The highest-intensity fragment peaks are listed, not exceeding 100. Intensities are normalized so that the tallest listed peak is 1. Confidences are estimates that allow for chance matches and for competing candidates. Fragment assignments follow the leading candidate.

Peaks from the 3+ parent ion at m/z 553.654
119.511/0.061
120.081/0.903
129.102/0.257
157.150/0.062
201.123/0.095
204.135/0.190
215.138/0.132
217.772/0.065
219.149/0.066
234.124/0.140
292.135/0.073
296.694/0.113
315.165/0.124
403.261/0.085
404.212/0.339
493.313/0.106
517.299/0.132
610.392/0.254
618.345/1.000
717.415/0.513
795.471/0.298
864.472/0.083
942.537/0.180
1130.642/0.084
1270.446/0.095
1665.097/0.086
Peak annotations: 120.081 [immonium F] | 129.102 [y1-H2O] | 201.123 [internal TV] | 204.135 [y2] | 215.138 [internal IT] | 296.694 [b6-H2O(2+)] | 315.165 [y3-H2O] | 404.212 [y4] | 493.313 [b5-H2O] | 517.299 [y5] | 610.392 [b6] | 618.345 [y6] | 717.415 [y7] | 795.471 [b8] | 864.472 [y8] | 942.537 [b9]
ID: KAPITVANFVTLAEGK
Confidence in the match: fairly high
Alternative assignments: none in contention
Modifications: none | Chemical formula: C76H127N19O22 | Calculated monoisotopic mass: 1657.9403 Da | Matched intensity: 85% | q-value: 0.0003 | Precursor neutral mass: 1657.940 Da

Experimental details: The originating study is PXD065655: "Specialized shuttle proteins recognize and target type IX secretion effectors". The sample under study is from Flavobacterium johnsoniae. The sample: strain: CJ1827 (streptomycin-resistant derivative of ATCC 17061); material: cell lysate; medium: Casitone Yeast Extract (CYE); extract: anti-GFP co-immunoprecipitation after DSSO cross-linking. Protein cleavage by trypsin. Source instrument: Q Exactive Plus. Where isotope peaks gave a fragment's charge, it was converted to its singly charged m/z.